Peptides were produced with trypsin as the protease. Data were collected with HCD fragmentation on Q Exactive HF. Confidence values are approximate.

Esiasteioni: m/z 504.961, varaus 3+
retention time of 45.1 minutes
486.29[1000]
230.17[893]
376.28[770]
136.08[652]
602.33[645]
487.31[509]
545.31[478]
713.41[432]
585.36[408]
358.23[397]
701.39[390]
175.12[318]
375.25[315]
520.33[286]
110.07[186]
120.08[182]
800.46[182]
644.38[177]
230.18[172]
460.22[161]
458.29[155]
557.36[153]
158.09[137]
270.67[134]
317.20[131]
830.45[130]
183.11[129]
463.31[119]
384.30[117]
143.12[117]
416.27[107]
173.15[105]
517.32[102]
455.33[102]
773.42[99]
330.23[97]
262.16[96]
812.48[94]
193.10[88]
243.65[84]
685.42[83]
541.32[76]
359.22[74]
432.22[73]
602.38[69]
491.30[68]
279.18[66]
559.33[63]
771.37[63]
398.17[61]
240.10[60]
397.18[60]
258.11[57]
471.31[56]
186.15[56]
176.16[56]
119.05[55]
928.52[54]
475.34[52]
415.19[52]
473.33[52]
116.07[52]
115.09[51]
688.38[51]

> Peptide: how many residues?
11 amino acid residues.

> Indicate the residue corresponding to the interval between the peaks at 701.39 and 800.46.
Subtraction gives 99.07, which matches the residue mass of valine (V) (99.07).

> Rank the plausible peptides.
(+229.16)-QQVQVVGLQER
Estimated confidence: 0.99

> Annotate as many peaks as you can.
158.09: y1-NH3 | 175.12: y1 | 230.17: whole tag | 240.10: internal QE-H2O | 258.11: internal QE | 330.23: a1 | 358.23: b1 | 415.19: y3-NH3 | 432.22: y3 | 458.29: a2 | 486.29: b2 | 557.36: a3 | 585.36: b3 | 602.33: y5 | 685.42: a4 | 701.39: y6 | 713.41: b4 | 800.46: y7 | 812.48: b5 | 928.52: y8

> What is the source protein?
Kinesin-like protein KIF2A (KIF2A, O00139), residues 392 to 402.